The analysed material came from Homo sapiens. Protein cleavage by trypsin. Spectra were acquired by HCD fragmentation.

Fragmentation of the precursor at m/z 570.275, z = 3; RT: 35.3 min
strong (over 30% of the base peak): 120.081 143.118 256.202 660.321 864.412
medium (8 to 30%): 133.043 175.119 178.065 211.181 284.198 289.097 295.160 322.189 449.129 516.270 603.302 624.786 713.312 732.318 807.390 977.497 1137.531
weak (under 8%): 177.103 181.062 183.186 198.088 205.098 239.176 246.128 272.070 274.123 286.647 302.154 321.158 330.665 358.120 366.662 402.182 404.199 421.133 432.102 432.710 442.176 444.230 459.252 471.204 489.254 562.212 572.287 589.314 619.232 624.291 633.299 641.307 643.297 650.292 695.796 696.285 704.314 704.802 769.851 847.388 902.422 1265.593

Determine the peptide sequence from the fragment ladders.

A precursor at m/z 570.275 with charge 3+ means a neutral mass of 1707.803 Da.

y ladder from the C-terminus, baseline water + proton = 19.018:
y1 175.119: +156.101 = R
y2 322.189: +147.070 = F
y3 459.252: +137.063 = H
y4 516.270: +57.018 = G
y5 603.302: +87.032 = S
y6 660.321: +57.019 = G
y7 807.390: +147.069 = F
y8 864.412: +57.022 = G
y9 977.497: +113.085 = L/I
y10 1137.531: +160.034 = C(+57.02)
y11 1265.593: +128.062 = Q
Taking the last y ion from MH+ leaves 443.22 = a stretch that the mass alone does not identify

We read the b series from the N-terminus, starting from a proton (1.007):
b? 284.198: +283.191 = a stretch that the mass alone does not identify
b? 444.230: +160.032 = C(+57.02)
b? 572.287: +128.057 = Q
b? 732.318: +160.031 = C(+57.02)
b? 902.422: +170.104 = a gap, perhaps A + V, or G + L/I

Together the steps give [gap 283.191]C(cam)QC(cam)LGFGSGHFR, with each open stretch written as its mass. L = Leu or Ile.

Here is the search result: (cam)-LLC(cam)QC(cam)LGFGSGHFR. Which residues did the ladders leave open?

(cam)-LL weighs 283.190, for the gap of 283.191.
Whole peptide: calculated 1707.797 Da, measured 1707.803.

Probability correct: 90%
Ion assignments:
y1: 175.119
y2: 322.189
y3: 459.252
y4: 516.270
y5: 603.302
y5++: 302.154
y6: 660.321
y6++: 330.665
y7: 807.390
y7++: 404.199
y8: 864.412
y8++: 432.710
y9: 977.497
y9++: 489.254
y10: 1137.531
y11: 1265.593
y11++: 633.299
y12++: 713.312
y13++: 769.851
b2: 284.198
b3: 444.230
b4: 572.287
b5: 732.318
b7: 902.422
y6-NH3: 643.297
y8-NH3: 847.388
y11-H2O++: 624.291
y11-NH3++: 624.786
y12-H2O++: 704.314
y12-NH3++: 704.802
a1: 143.118
a2: 256.202
GF-CO internal: 177.103
GF internal: 205.098
LC(cam)-CO internal: 246.128
LC(cam) internal: 274.123
C(cam)Q internal: 289.097
LC(cam)Q internal: 402.182
C(cam)QC(cam) internal: 449.129
LC(cam)QC(cam) internal: 562.212
immonium F: 120.081
immonium C(cam): 133.043